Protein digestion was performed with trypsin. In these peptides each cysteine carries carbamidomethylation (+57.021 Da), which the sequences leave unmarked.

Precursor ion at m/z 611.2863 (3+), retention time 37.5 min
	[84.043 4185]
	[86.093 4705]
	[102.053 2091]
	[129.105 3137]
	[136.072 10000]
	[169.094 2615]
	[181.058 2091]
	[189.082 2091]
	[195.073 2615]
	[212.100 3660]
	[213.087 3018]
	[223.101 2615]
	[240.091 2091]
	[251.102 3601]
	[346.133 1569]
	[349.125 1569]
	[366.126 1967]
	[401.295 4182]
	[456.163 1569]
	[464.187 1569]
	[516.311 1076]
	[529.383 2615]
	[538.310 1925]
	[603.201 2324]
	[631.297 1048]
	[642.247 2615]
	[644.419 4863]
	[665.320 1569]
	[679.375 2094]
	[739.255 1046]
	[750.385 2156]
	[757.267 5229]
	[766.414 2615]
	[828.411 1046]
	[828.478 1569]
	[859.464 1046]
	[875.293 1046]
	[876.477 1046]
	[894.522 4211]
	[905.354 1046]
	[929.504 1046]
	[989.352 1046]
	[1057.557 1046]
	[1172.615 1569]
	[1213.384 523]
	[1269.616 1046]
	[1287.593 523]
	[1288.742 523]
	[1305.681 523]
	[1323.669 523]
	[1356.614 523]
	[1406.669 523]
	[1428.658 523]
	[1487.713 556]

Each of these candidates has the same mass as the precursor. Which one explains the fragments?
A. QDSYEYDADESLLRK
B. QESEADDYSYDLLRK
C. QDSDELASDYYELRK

Choose B, QESEADDYSYDLLRK.

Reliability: high, 99%
Fragment ions:
529.383: y4
644.419: y5
894.522: y7
1057.557: y8
1172.615: y9
1287.593: y10
1487.713: y12
129.105: y1-H2O
876.477: y7-H2O
1269.616: y10-H2O
240.091: b2-H2O
456.163: b4-H2O
642.247: b6-H2O
757.267: b7-H2O
346.133: int(ESE)
366.126: int(DYS)
84.043: imm(E-H2O)
102.053: imm(E)